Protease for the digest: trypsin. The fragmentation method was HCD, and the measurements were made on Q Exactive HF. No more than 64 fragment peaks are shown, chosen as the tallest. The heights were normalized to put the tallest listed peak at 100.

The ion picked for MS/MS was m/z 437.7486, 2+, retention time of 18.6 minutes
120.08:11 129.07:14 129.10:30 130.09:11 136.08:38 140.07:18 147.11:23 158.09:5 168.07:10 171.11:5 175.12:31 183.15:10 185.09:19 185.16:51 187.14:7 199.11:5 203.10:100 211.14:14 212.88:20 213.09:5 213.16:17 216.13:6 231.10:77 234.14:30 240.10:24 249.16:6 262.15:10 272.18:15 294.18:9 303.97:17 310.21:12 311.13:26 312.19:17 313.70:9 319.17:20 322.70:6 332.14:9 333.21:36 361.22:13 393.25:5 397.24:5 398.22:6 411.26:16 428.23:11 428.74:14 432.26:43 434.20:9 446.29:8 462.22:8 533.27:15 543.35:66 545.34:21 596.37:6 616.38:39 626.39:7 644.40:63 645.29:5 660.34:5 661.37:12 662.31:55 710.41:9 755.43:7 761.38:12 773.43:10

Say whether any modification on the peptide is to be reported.
No, nothing to report.

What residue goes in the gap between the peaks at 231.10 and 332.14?
The residue matching the gap of 101.04 is threonine (T), residue mass 101.05.

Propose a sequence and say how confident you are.
TETPIVSK, probability 0.99

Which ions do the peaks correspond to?
203.10	a2
231.10	b2
543.35	y5
644.40	y6
185.16	internal-IV-CO
333.21	y3
129.10	y1-H2O
234.14	y2
147.11	y1
312.19	internal-TPI
213.16	internal-IV
411.26	internal-TPIV
272.18	y5++
211.14	internal-PI
310.21	internal-PIV
130.09	y1-NH3
183.15	internal-PI-CO
773.43	y7
294.18	internal-TPI-H2O
313.70	y6-H2O++
332.14	b3
446.29	y4
626.39	y6-H2O
755.43	y7-H2O
322.70	y6++
216.13	y2-H2O
213.09	b2-H2O
199.11	internal-TP
397.24	internal-PIVS
171.11	internal-TP-CO

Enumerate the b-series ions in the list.
b2 and b3.

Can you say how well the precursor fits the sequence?
m/z calculated: 437.7477. Resulting error: +2.2 ppm.

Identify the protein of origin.
Vesicle-associated membrane protein-associated protein B/C (VAPB, O95292), residues 148 to 155.